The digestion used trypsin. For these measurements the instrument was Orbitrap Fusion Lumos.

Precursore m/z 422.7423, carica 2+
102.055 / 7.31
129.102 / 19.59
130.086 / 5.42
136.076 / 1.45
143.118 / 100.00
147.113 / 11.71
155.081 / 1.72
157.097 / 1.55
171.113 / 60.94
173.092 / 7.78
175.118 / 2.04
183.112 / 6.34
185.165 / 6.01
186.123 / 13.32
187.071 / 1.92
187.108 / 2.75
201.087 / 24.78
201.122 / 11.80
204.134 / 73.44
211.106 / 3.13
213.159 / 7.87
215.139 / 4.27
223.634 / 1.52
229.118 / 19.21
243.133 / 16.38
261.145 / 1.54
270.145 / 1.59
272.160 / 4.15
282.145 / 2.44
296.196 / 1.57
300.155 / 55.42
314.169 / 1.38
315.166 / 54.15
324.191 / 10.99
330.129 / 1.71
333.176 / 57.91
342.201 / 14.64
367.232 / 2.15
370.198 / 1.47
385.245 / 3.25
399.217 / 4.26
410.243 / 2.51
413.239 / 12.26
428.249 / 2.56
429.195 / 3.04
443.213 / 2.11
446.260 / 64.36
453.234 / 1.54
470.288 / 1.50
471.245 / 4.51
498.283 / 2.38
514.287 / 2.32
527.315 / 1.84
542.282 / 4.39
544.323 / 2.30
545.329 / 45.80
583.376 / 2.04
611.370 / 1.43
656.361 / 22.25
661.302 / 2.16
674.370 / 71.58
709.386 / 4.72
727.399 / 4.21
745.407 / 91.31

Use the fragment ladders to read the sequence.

Since the precursor at m/z 422.7423 has charge 2+, its neutral mass is 843.470 Da.

y ions, from the C-terminus, starting at water plus a proton (19.018):
y1 147.113: +128.095 = K
y2 204.134: +57.021 = G
y3 333.176: +129.042 = E
y4 446.260: +113.084 = L/I
y5 545.329: +99.069 = V
y6 674.370: +129.041 = E
y7 745.407: +71.037 = A
End of the y ladder to MH+: 99.07 = V

The b series is read from the N-terminus and starts from a proton (1.007):
b2 171.113: +170.106 = maybe A + V, or G + L/I; order not shown
b3 300.155: +129.042 = E

The match is VAEVLEGK (calculated mass 843.470 Da). The ladders do not distinguish L from I.

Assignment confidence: confident, 99%
Peak labels: 143.118: a2, 745.407: y7, 204.134: y2, 674.370: y6, 446.260: y4, 171.113: b2, 333.176: y3, 300.155: b3, 315.166: y3-H2O, 545.329: y5, 201.087: internal-AE, 656.361: y6-H2O, 129.102: y1-H2O, 229.118: internal-EV, 243.133: internal-LE, 342.201: internal-EVL, 186.123: y2-H2O, 413.239: internal-AEVL, 201.122: internal-EV-CO, 147.113: y1, 324.191: internal-EVL-H2O, 213.159: internal-VL, 173.092: internal-AE-CO, 102.055: immonium E, 185.165: internal-VL-CO, 130.086: y1-NH3, 471.245: internal-EVLE, 215.139: internal-LE-CO, 727.399: y7-H2O, 272.160: a3, 211.106: internal-EV-H2O, 187.108: y2-NH3, 428.249: y4-H2O, 282.145: b3-H2O, 187.071: internal-EG, 527.315: y5-H2O, 223.634: y4^2